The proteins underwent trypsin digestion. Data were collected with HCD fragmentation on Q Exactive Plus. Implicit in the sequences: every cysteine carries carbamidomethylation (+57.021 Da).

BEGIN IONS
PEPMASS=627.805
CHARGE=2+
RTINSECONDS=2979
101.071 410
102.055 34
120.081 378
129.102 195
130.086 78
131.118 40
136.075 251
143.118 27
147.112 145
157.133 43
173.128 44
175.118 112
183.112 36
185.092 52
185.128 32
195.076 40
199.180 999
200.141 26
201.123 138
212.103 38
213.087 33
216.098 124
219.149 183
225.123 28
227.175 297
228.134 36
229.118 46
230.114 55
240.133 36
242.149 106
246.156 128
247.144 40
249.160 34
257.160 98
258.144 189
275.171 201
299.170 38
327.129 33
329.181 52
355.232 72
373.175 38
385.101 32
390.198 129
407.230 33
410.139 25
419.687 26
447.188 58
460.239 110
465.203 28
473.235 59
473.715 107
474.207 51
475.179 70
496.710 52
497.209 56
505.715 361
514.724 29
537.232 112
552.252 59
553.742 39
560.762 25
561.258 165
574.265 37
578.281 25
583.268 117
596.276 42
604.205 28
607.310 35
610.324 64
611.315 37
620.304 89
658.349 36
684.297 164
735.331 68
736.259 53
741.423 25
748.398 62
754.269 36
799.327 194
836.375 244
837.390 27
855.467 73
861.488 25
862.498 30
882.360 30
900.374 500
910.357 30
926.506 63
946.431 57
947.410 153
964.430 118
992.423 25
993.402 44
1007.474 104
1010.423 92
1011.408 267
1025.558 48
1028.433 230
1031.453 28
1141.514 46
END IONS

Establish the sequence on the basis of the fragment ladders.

From precursor m/z 627.805 and charge 2+, the neutral mass comes to 1253.595 Da.

y ions in order from the C-terminus, measured from water plus a proton (19.018):
y1 147.112: +128.094 = K
y2 275.171: +128.059 = Q
y3 390.198: +115.027 = D
y4 537.232: +147.034 = M(+15.99)
y5 684.297: +147.065 = F
y6 799.327: +115.030 = D
y7 900.374: +101.047 = T
y8 1028.433: +128.059 = Q
y9 1141.514: +113.081 = L/I
Remainder from the last y ion to MH+: 113.09 = L/I

Here is the b series, read from the N-terminus and starting from a proton (1.007):
b2 227.175: +226.168 = possibly L/I + L/I
b3 355.232: +128.057 = Q

The peptide LLQTDFM[Oxidation]DQK is the match, with a theoretical mass of 1253.596 Da. Caveat: nothing in these steps tells L from I.

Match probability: 0.99
Fragment matches:
147.112	y1
275.171	y2
390.198	y3
537.232	y4
684.297	y5
799.327	y6
900.374	y7
1028.433	y8
514.724	y8^2
1141.514	y9
227.175	b2
355.232	b3
129.102	y1-H2O
130.086	y1-NH3
257.160	y2-H2O
258.144	y2-NH3
373.175	y3-NH3
473.235	y4-CH4SO
620.304	y5-CH4SO
735.331	y6-CH4SO
836.375	y7-CH4SO
882.360	y7-H2O
964.430	y8-CH4SO
1010.423	y8-H2O
1011.408	y8-NH3
505.715	y8-H2O^2
199.180	a2
212.103	internal-QT-H2O
230.114	internal-QT
242.149	internal-LQ
410.139	internal-DFM[Oxidation]
101.071	immonium Q
120.081	immonium F